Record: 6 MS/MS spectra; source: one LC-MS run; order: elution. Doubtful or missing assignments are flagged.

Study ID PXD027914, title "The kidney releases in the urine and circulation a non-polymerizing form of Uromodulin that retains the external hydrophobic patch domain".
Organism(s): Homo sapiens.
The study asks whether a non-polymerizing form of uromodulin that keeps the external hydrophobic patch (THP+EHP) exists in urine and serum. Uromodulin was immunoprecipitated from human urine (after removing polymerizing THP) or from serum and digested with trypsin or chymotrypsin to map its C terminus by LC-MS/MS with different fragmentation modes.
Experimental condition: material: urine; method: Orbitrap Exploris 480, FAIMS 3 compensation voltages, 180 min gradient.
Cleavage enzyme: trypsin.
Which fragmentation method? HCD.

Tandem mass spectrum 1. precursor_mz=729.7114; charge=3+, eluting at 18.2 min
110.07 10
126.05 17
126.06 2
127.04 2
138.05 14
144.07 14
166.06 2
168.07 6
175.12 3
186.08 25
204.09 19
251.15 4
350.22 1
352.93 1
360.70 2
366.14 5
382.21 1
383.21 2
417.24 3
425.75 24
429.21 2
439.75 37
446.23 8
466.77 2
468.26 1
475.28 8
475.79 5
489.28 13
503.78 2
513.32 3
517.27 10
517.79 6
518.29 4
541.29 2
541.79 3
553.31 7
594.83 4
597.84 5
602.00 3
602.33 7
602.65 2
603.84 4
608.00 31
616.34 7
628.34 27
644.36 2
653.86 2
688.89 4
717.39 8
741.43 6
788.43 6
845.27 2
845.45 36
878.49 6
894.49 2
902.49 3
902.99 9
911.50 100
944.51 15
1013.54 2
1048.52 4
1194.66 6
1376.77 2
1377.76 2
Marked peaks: 911.50 [Y0^2], 439.75 [b7^2], 845.45 [y9], 608.00 [Y0^3], 628.34 [b5], 186.08 [ox HexNAc-H2O], 204.09 [ox HexNAc], 944.51 [y10], 144.07 [ox HexNAc fragment], 138.05 [ox HexNAc fragment], 489.28 [b8^2], 517.27 [y5], 110.07 [Imm-H], 717.39 [y7], 446.23 [y4], 616.34 [y6], 553.31 [b10^2], 1194.66 [y12], 741.43 [b6], 517.79 [b9^2], 788.43 [y8], 878.49 [b7], 168.07 [ox HexNAc-2H2O], 366.14 [ox HexHexNAc], 597.84 [y12^2], 594.83 [b11-H2O^2], 603.84 [b11^2], 251.15 [int(LH)], 688.89 [b13^2], 175.12 [y1], 513.32 [b4], 541.29 [y11^2], 429.21 [y4-NH3], 644.36 [b12-H2O^2], 1376.77 [b13], 350.22 [int(LHV)]
Likeliest peptide: KRVEDLHVGATVAPSSR + O-linked sugar of composition HexNAc1Hex1 (+365.132 Da) (site open)
ID confidence: fairly high

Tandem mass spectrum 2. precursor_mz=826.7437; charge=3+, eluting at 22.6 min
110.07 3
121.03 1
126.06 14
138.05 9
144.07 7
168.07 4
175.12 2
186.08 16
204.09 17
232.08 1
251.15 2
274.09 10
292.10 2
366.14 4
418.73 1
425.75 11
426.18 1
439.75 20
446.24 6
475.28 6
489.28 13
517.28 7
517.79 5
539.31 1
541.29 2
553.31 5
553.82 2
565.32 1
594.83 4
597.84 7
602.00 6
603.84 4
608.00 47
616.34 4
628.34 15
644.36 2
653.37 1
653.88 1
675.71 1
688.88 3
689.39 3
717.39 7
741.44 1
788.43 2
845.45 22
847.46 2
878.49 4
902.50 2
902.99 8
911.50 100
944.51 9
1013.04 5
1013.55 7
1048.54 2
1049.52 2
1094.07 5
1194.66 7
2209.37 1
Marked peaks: 911.50 [Y0^2], 608.00 [Y0^3], 845.45 [y9], 439.75 [b7^2], 204.09 [ox HexNAc], 186.08 [ox HexNAc-H2O], 628.34 [b5], 489.28 [b8^2], 274.09 [ox NeuAc-H2O], 944.51 [y10], 138.05 [ox HexNAc fragment], 597.84 [y12^2], 1013.55 [Y1^2 iso1], 1194.66 [y12], 517.28 [y5], 717.39 [y7], 144.07 [ox HexNAc fragment], 446.24 [y4], 1013.04 [Y1^2], 553.31 [b10^2], 517.79 [b9^2], 594.83 [b11-H2O^2], 603.84 [b11^2], 878.49 [b7], 616.34 [y6], 168.07 [ox HexNAc-2H2O], 366.14 [ox HexHexNAc], 110.07 [Imm-H], 689.39 [b13^2 iso1], 688.88 [b13^2], 847.46 [y16^2], 541.29 [y11^2], 788.43 [y8], 175.12 [y1], 292.10 [ox NeuAc], 251.15 [int(LH)], 644.36 [b12-H2O^2], 741.44 [b6], 653.37 [b12^2]
Likeliest peptide: KRVEDLHVGATVAPSSR with O-linked sugar of composition HexNAc1Hex1NeuAc1 (+656.228 Da) (unlocalised)
ID confidence: fairly high

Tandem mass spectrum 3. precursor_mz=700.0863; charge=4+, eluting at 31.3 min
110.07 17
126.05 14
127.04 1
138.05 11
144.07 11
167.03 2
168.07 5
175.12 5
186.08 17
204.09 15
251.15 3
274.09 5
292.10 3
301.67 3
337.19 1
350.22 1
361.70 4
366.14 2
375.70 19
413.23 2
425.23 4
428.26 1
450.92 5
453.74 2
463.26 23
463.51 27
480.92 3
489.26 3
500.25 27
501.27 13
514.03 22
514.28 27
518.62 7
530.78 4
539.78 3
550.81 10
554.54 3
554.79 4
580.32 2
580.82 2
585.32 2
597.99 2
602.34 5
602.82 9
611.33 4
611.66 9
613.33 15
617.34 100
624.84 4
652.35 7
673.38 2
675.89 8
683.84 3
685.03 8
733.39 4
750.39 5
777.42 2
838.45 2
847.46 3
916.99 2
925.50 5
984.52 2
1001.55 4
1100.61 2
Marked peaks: 617.34 [Y0^3], 500.25 [b4], 463.51 [Y0^4 iso1], 514.28 [Y1^4 iso1], 463.26 [Y0^4], 514.03 [Y1^4], 375.70 [b6^2], 186.08 [ox HexNAc-H2O], 110.07 [Imm-H], 613.33 [b5], 204.09 [ox HexNAc], 501.27 [y10^2], 144.07 [ox HexNAc fragment], 138.05 [ox HexNAc fragment], 550.81 [y11^2], 685.03 [Y1^3], 675.89 [y13^2], 175.12 [y1], 602.34 [y5], 925.50 [Y0^2], 274.09 [ox NeuAc-H2O], 750.39 [b6], 450.92 [y13^3], 168.07 [ox HexNAc-2H2O], 530.78 [b10-H2O^2], 733.39 [y14^2], 1001.55 [y10], 425.23 [b7^2], 624.84 [b12^2], 301.67 [y5^2], 847.46 [y16^2], 292.10 [ox NeuAc], 539.78 [b10^2], 251.15 [int(LH)], 489.26 [b9^2], 366.14 [ox HexHexNAc], 580.82 [b11-NH3^2], 580.32 [b11-H2O^2], 453.74 [b8^2], 673.38 [y6], 838.45 [b16^2], 1100.61 [y11], 984.52 [y10-NH3], 413.23 [y12^3], 337.19 [y6^2], 350.22 [int(LHV)]
Likeliest peptide: RVEDLHVGATVAPSSRR with O-linked sugar of composition HexNAc1Hex1NeuAc2 (+947.323 Da); the site is not settled
ID confidence: fairly high

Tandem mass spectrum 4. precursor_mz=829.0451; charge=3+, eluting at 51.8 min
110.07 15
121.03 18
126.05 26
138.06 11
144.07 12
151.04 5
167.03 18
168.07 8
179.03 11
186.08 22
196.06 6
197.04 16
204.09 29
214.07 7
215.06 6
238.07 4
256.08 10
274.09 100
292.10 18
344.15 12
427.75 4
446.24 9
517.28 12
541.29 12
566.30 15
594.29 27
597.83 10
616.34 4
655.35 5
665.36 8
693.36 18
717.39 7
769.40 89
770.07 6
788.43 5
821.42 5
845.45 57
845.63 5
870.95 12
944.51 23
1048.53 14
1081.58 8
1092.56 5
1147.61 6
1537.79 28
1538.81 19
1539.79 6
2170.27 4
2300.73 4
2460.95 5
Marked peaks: 274.09 [ox NeuAc-H2O], 769.40 [Y0^2], 845.45 [y9], 204.09 [ox HexNAc], 1537.79 [Y0], 594.29 [b5], 944.51 [y10], 186.08 [ox HexNAc-H2O], 693.36 [b6], 292.10 [ox NeuAc], 566.30 [a5], 110.07 [Imm-H], 870.95 [Y1^2], 517.28 [y5], 344.15 [b3], 144.07 [ox HexNAc fragment], 541.29 [y11^2], 138.06 [ox HexNAc fragment], 597.83 [y12^2], 446.24 [y4], 1081.58 [y11], 168.07 [ox HexNAc-2H2O], 665.36 [a6], 717.39 [y7], 655.35 [y13^2], 1092.56 [b11], 788.43 [y8], 821.42 [b8], 616.34 [y6]
Likeliest peptide: VEDLHVGATVAPSSR, carrying O-linked sugar of composition HexNAc1Hex1NeuAc2 (+947.323 Da) at an undetermined site
ID confidence: fairly high

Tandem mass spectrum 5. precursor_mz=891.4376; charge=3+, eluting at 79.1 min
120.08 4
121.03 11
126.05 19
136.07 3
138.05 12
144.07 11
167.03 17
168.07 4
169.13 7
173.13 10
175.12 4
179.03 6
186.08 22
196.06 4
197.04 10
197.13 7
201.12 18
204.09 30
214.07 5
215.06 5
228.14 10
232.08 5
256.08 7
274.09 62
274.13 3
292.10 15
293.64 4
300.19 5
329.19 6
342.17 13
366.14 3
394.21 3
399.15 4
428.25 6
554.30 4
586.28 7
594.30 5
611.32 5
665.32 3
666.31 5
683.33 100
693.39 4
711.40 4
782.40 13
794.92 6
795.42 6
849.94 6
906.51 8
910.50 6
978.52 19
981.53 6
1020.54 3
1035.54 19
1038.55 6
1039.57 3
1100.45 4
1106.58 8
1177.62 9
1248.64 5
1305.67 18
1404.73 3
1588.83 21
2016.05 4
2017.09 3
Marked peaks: 683.33 [y6], 274.09 [ox NeuAc-H2O], 204.09 [ox HexNAc], 186.08 [ox HexNAc-H2O], 1588.83 [y17], 978.52 [y9], 1035.54 [y10], 201.12 [b2], 1305.67 [y14], 292.10 [ox NeuAc], 342.17 [y6^2], 782.40 [y7], 138.05 [ox HexNAc fragment], 144.07 [ox HexNAc fragment], 173.13 [a2], 228.14 [int(VQ)], 1177.62 [y12], 1106.58 [y11], 586.28 [y5], 197.13 [int(PV)], 169.13 [int(PV-CO)], 1038.55 [b12], 795.42 [y17^2 iso1], 910.50 [b10], 329.19 [y3], 981.53 [b11], 849.94 [y18-H2O^2], 428.25 [b4], 794.92 [y17^2], 666.31 [y6-NH3], 300.19 [b3], 1248.64 [y13], 168.07 [ox HexNAc-2H2O], 2016.05 [Y0], 711.40 [b7], 693.39 [b7-H2O], 293.64 [y5^2], 175.12 [y1], 366.14 [ox HexHexNAc], 1020.54 [b12-H2O], 1404.73 [y15]
Likeliest peptide: TVVQPSVGAAAGPVVPPC[+57.0215]PGR with O-linked sugar of composition HexNAc1Hex1NeuAc1 (+656.228 Da); the site is not settled
ID confidence: fairly high

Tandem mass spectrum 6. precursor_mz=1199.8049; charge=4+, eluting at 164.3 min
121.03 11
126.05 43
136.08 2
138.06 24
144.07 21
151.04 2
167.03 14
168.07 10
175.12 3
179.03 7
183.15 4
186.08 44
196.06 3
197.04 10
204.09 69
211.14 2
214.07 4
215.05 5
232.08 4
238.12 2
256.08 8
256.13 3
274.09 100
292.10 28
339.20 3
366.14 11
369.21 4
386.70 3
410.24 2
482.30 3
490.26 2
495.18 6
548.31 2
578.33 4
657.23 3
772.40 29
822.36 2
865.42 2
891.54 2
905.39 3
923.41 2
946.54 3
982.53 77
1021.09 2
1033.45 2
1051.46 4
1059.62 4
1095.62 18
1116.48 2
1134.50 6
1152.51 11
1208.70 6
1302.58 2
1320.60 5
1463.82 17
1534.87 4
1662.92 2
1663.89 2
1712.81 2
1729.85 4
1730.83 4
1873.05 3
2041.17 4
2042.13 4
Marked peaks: nothing assigned
Likeliest peptide: no confident match